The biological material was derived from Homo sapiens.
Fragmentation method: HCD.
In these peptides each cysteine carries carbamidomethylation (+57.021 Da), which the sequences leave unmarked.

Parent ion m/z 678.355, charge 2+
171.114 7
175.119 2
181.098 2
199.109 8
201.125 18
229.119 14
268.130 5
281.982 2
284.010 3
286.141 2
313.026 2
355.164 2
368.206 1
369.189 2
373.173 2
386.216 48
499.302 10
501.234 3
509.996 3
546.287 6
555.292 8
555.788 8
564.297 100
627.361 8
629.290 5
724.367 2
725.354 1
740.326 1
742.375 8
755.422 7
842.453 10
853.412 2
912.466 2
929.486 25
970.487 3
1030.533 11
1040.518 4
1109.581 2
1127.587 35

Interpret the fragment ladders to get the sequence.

The neutral mass calculated from the precursor m/z 678.355 and charge 2+ is 1354.695 Da.

y ions in order from the C-terminus, measured from water plus a proton (19.018):
y1 175.119: +156.101 = R
y3 386.216: +211.097 = a gap (could be N + P, in either order)
y4 499.302: +113.086 = L/I
y5 627.361: +128.059 = Q
y6 755.422: +128.061 = Q
y7 842.453: +87.031 = S
y8 929.486: +87.033 = S
y9 1030.533: +101.047 = T
y10 1127.587: +97.054 = P
Gap between the last y ion and the whole peptide (MH+): 228.12 = a gap (could be D + L/I, or E + V, in either order)

b fragments, read from the N-terminus, starting with one proton (1.007):
b2 229.119: +228.112 = a gap (could be D + L/I, or E + V, or M + P, in either order)
b ion 970.487: +741.368 = a gap, left open
Last b ion to whole peptide (MH+, less water): 367.21 = a gap, left open

These singly charged ions give only part of the sequence: (228.112 Da)PTSSQQL(211.097 Da)R. Any L could be I.

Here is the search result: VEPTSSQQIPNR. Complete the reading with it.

228.112: VE, 228.111 by calculation
211.097: PN, 211.096 by calculation
Whole peptide: calculated 1354.684 Da, measured 1354.695.

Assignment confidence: 99%
Labelled peaks:
171.114,int. PT-CO
175.119,y1
181.098,int. PT-H2O
199.109,int. PT
201.125,a2
229.119,b2
268.130,int. PTS-H2O
286.141,int. PTS
368.206,y3-H2O
369.189,y3-NH3
373.173,int. PTSS
386.216,y3
499.302,y4
501.234,int. PTSSQ
555.292,y10-H2O++
555.788,y10-NH3++
564.297,y10++
627.361,y5
629.290,int. PTSSQQ
755.422,y6
842.453,y7
912.466,y8-NH3
929.486,y8
970.487,b9
1030.533,y9
1109.581,y10-H2O
1127.587,y10